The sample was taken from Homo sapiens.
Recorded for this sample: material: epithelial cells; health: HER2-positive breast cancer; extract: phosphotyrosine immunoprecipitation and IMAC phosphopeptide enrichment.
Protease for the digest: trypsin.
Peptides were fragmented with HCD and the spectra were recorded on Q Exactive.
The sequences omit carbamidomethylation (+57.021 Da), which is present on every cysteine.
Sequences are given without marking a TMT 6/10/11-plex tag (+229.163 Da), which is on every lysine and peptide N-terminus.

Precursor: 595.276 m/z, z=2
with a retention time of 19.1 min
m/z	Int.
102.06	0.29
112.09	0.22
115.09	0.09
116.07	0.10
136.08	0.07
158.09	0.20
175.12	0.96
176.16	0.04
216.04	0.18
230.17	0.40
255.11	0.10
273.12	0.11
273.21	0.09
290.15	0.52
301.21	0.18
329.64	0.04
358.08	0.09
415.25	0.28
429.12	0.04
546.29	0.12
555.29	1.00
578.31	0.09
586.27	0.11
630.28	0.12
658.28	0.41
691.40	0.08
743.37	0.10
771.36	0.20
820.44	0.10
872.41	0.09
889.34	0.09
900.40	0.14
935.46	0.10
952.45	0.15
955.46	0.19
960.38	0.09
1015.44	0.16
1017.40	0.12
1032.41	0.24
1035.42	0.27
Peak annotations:
y1	175.12
y2	290.15
y6	889.34
b1	301.21
b2	415.25
b3	658.28
b4	771.36
b5	900.40
b6	1015.44
y1-NH3	158.09
y2-NH3	273.12
a1	273.21
a3	630.28
a4	743.37
a5	872.41
prec-H3PO4++	546.29
prec-H2O++	586.27
internal NY[Phospho]	358.08
imm. E	102.06
imm. R-NH3	112.09
imm. Y	136.08
imm. Y(ph)	216.04
tag ion	230.17
Best hit: ANY[Phospho]LEDR [0.99]
Modifications: phosphorylation on Y3
Chemical formula: C45[13C]4H78N12[15N]O19P
Calculated monoisotopic mass: 1188.5379 Da
Share of listed intensity explained: 65%
Cleavages seen: 6 of 6
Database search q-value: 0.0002
Residues the ladder does not order: none